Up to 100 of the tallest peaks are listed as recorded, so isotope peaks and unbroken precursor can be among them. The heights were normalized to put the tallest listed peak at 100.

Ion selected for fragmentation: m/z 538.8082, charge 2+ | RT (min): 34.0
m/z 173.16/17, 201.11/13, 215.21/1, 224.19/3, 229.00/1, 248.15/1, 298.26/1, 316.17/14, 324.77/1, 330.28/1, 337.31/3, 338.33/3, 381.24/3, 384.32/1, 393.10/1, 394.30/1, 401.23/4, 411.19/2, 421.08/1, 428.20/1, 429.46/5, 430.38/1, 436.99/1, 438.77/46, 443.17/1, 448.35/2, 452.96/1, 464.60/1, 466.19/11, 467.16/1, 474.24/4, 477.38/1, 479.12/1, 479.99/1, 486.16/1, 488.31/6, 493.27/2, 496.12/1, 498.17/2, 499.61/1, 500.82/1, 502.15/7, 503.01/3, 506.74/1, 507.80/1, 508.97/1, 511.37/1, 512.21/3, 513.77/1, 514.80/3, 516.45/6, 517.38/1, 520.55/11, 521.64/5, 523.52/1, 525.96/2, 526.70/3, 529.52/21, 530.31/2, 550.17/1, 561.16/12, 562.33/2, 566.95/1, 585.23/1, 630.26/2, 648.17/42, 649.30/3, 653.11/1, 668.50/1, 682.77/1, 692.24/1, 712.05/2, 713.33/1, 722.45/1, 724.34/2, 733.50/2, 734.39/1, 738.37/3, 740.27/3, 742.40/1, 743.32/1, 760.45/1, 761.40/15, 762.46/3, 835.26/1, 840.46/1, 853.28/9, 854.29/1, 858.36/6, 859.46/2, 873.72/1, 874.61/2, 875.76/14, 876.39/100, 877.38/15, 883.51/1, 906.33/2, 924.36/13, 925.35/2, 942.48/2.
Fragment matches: a2 (173.16), b2 (201.11), y2 (224.19), b3 (316.17), y3 (337.31), y7^2 (381.24), a4 (401.23), b4-H2O (411.19), y8^2 (438.77), y4 (474.24), b5-H2O (498.17), precursor-H2O^2 (529.52), y5 (561.16), y5+i (562.33), y6 (648.17), y6+i (649.30), b7 (740.27), y7 (761.40), y7+i (762.46), b8 (853.28), b8+i (854.29), y8-H2O (858.36), y8-H2O+i (859.46), y8 (876.39), y8+i (877.38), b9 (924.36), b9+i (925.35)
Shortlist:
- TVDLSSHLAK(+6)	almost certain, 99%
Modified residues: a heavy SILAC label on K10
Calculated monoisotopic mass: 1075.5969 Da
Mass error: +4.6 ppm
Explained intensity: 71%
Organism: Mus musculus
Measured neutral mass: 1075.602 Da
Stretches of unproven order: T1-V2

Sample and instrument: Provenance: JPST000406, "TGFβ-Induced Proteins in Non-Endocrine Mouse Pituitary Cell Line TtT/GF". Sample species: Mus musculus. The sample: strain: TtT/GF; material: cultured cells; silac mix: vehicle (light) and SB431542 TGFβ receptor I inhibitor (heavy); fraction: fraction 14. Enzyme used for proteolysis: trypsin. Instrument for these spectra: LTQ Orbitrap. The fragment scans are low resolution (about ±0.5 m/z).